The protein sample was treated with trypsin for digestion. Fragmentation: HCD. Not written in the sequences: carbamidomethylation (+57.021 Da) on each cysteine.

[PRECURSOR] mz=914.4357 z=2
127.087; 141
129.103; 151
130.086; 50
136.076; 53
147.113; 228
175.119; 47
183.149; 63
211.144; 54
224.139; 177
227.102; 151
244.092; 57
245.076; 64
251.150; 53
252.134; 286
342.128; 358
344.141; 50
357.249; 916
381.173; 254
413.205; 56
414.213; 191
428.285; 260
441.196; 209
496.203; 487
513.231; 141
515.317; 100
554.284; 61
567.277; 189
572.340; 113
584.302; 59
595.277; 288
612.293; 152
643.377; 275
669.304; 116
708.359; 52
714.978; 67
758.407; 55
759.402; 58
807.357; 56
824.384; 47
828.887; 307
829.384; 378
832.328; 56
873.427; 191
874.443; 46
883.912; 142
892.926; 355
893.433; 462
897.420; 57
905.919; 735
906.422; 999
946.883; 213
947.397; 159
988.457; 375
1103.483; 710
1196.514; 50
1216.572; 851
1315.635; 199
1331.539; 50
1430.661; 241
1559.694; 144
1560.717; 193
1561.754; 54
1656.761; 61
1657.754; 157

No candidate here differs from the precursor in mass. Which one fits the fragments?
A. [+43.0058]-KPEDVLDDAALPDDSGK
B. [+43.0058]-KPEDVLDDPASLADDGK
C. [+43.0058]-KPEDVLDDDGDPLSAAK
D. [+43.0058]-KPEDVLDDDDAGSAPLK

Final answer: D, [+43.0058]-KPEDVLDDDDAGSAPLK.

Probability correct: 99%
Labelled peaks: 129.103 is y1-H2O; 130.086 is y1-NH3; 147.113 is y1; 183.149 is int. PL-CO; 211.144 is int. PL; 227.102 is int. PE; 244.092 is int. DAG; 245.076 is int. ED; 251.150 is b2-H2O; 252.134 is b2-NH3; 342.128 is int. PED; 357.249 is y3; 381.173 is b3-NH3; 428.285 is y4; 441.196 is int. PEDV; 496.203 is b4-NH3; 513.231 is b4; 515.317 is y5; 554.284 is int. PEDVL; 572.340 is y6; 584.302 is a5; 595.277 is b5-NH3; 612.293 is b5; 643.377 is y7; 669.304 is int. PEDVLD; 708.359 is b6-NH3; 758.407 is y8; 828.887 is y16^2+; 829.384 is y16^2+ 13C; 873.427 is y9; 905.919 is precursor-NH3^2+; 906.422 is precursor-NH3^2+ 13C; 988.457 is y10; 1103.483 is y11; 1216.572 is y12; 1315.635 is y13; 1430.661 is y14; 1559.694 is y15; 1656.761 is y16